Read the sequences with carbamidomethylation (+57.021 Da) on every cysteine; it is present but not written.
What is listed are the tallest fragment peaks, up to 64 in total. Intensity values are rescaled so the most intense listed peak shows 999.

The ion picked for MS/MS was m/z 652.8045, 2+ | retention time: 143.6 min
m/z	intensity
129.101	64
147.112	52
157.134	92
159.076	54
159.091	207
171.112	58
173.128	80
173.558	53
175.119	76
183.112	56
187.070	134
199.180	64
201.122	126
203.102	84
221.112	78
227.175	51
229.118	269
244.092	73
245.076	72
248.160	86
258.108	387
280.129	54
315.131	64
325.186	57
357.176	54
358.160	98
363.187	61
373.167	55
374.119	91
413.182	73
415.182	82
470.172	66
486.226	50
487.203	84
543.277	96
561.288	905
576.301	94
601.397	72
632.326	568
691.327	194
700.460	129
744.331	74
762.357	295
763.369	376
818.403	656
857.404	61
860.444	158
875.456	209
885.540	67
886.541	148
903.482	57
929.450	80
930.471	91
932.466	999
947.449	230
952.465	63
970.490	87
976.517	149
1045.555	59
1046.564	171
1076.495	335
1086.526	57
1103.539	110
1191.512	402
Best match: IDEEWAPTTDK [99%]
PTMs: none | Monoisotopic mass: 1303.5932 Da | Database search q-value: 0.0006 | Neutral mass: 1303.594 Da | Order taken from the database: P7-T8, T9-D10
Matched peaks: y5 at 561.288, y7 at 818.403, y6 at 632.326, y10 at 1191.512, y9 at 1076.495, b2 at 229.118, y8 at 947.449, W immonium at 159.091, a2 at 201.122, b3 at 358.160, y5-H2O at 543.277, internal DEE at 374.119, b4 at 487.203, internal TT at 203.102, internal PTTD at 415.182, internal DE at 245.076, y1-H2O at 129.101, y3 at 363.187, y1 at 147.112

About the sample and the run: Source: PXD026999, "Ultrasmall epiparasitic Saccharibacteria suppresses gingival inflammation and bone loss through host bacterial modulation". The sample comes from Schaalia odontolytica. The digesting enzyme was trypsin. The instrument used was Orbitrap Fusion.